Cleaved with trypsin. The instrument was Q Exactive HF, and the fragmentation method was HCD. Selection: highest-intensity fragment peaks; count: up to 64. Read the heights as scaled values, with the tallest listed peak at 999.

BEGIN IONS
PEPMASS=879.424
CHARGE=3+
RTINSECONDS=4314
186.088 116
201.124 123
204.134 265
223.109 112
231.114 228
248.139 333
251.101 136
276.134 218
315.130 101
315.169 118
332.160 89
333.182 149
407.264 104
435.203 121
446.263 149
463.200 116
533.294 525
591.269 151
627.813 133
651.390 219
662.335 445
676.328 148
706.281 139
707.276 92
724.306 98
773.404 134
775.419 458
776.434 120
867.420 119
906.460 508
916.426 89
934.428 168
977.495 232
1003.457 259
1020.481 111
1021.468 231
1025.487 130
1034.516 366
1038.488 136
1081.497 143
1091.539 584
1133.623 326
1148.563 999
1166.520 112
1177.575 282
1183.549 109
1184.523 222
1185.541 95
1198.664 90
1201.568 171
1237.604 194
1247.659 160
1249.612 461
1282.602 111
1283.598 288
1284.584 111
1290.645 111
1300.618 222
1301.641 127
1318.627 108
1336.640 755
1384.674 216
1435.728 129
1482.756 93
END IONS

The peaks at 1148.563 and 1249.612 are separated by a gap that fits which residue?
Taking the difference yields 101.049, in agreement with threonine (T), residue mass 101.048.

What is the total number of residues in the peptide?
Its length is 25 residues.

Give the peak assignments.
204.134 -> y2 +GK; 446.263 -> y4 +LE; 533.294 -> y5 +S; 662.335 -> y6 +E; 775.419 -> y7 +L; 906.460 -> y8 +M; 977.495 -> y9 +A; 1034.516 -> y10 +G; 1091.539 -> y11 +G; 1148.563 -> y12 +G; 1249.612 -> y13 +T; 1336.640 -> y14 +S; 276.134 -> b2 +QF; 1038.488 -> b9; 1300.618 -> b11 +YV; 315.169 -> y3-H2O; 1318.627 -> y14-H2O; 463.200 -> b4-NH3; 706.281 -> b6-H2O; 934.428 -> b8-NH3; 1020.481 -> b9-H2O; 1021.468 -> b9-NH3; 1183.549 -> b10-H2O; 1184.523 -> b10-NH3; 1282.602 -> b11-H2O; 1283.598 -> b11-NH3; 248.139 -> a2; 186.088 -> int(GGA); 201.124 -> int(SL); 223.109 -> int(SY-CO); 251.101 -> int(SY)

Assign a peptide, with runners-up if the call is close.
{"QFGFEDKVSYVSTGGGAMLESLEGK": "99%"}